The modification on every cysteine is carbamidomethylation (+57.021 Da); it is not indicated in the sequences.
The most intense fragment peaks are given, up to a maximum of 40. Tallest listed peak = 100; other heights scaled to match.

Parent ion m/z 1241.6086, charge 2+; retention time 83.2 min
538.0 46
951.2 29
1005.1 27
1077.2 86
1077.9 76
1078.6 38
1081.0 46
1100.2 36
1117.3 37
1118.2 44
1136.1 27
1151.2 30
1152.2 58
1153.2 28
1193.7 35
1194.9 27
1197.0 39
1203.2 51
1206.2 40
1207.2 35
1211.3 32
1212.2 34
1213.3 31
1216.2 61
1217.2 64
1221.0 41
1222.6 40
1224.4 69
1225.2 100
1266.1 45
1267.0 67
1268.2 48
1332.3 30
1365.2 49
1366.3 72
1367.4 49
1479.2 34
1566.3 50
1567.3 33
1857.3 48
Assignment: LTDPAQYQSIVDAEWNIIYDK (prob. 90%)
Mods: none
Chemical formula: C113H168N26O37
Precursor error: -1.5 ppm
Bonds covered: 6 of 20
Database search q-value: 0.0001
Precursor neutral mass: 2481.203 Da
Stretches of unproven order: L1-D3, P4-I10, A13-E14, W15-I17, I18-K21
Annotation: 538.0 [y4], 951.2 [y7], 1077.2 [y18++], 1117.3 [b10], 1151.2 [y9], 1216.2 [b11], 1266.1 [y10], 1365.2 [y11]

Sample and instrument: Untargeted LC-MS runs of samples labelled Opuntia (prickly pear cactus), in two groups coded E and EndoR that were acquired on different occasions. Digestion protease: trypsin. MS2 fragmentation method: CID. Low-resolution MS/MS; allow 0.5 m/z on fragment masses.